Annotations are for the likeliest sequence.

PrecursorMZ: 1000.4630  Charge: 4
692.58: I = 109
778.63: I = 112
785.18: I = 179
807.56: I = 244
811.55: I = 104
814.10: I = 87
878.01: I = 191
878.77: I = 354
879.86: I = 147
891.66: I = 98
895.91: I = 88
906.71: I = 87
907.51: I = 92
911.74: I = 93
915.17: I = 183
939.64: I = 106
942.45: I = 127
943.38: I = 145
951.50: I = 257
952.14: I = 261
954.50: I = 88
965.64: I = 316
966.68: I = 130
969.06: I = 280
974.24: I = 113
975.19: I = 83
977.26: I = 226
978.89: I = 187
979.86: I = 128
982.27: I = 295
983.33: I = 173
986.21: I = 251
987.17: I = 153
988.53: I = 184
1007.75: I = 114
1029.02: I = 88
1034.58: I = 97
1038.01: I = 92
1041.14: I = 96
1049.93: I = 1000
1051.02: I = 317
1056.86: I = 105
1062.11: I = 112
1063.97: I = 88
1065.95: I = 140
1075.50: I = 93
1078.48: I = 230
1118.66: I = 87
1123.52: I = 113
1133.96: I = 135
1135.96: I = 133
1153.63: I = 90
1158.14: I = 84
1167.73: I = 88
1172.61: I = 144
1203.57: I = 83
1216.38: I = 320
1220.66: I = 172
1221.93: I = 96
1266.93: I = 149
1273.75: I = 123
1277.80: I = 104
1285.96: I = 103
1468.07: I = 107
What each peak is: y6 = 692.58; y7 = 807.56; y8 = 878.77; y9 = 965.64; y20++ = 1049.93; y23++ = 1216.38; y24++ = 1266.93; b7 = 778.63; b8 = 906.71; b9 = 1007.75; b21++ = 1167.73; y8 M+1 = 879.86; y9 M+1 = 966.68
Rank 1: FLGPFSEQTPSYLTGEFPGDYGWDTAGLSADPETFAK 90%
Theoretical neutral mass: 3997.8210 Da
Precursor mass error: +0.5 ppm
Backbone bonds with an ion: 11 of 36
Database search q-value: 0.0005
Protein: Chlorophyll a-b binding protein, chloroplastic (Lhcb2-1, D8SUF1)
Residues: 59-95
Protein's organism: Selaginella moellendorffii

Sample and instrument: The sample was obtained from Selaginella moellendorffii. Conditions of this sample: run type: fraction series; material: green tissue; extract: native protein extract, size exclusion chromatography; fraction: SEC fraction 06. For digestion, trypsin was used. Analysis was carried out on Orbitrap Fusion Lumos. Fragment m/z values are accurate only to about 0.5.